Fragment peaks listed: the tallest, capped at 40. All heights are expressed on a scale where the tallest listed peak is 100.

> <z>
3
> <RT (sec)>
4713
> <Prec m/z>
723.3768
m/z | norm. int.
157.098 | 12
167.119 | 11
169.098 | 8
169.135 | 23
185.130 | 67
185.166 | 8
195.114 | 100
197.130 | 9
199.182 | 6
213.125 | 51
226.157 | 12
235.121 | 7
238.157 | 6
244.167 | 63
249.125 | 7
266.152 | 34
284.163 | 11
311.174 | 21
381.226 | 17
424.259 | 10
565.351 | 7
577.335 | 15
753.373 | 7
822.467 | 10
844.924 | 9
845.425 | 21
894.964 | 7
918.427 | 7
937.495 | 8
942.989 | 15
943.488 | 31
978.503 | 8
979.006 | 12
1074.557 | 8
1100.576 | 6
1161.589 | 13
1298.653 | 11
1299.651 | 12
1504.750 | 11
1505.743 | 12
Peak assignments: 169.098: int(AP), 169.135: int(PV-28), 185.130: a2, 195.114: b2-18, 197.130: int(PV), 213.125: b2, 226.157: y2-18, 235.121: int(HP), 244.167: y2, 266.152: b3-18, 284.163: b3, 311.174: int(PVN), 381.226: y3, 424.259: int(PVNL), 565.351: y5, 822.467: y7, 844.924: y14^2, 937.495: y8, 942.989: y16^2, 943.488: y16^2 M+1, 978.503: y17^2, 979.006: y17^2 M+1, 1074.557: y9, 1161.589: y10, 1298.653: y11, 1299.651: y11 M+1
Proposed peptide: [+26.0157]-VSAPVNLYHSHDAWLAHPK 0.85
Mods: an acetaldehyde adduct on the N-terminus
Theoretical neutral mass: 2167.0963 Da
Precursor error: +5.7 ppm
Intensity explained: 81%
Bonds covered: 11 of 18
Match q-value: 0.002
From protein: Egg-specific protein (693022, Q17219)
Position in protein: 490-508
Organism: Bombyx mori
Precursor neutral mass: 2167.109 Da
Residues the ladder does not order: V1-S2, P4-V5, N6-Y8, A13-W14, L15-A16, P18-K19

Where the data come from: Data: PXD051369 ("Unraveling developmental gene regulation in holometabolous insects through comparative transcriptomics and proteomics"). Sample organism: Bombyx mori. The digestion used trypsin. The instrument in this experiment was Orbitrap Exploris 480; ions were fragmented by HCD.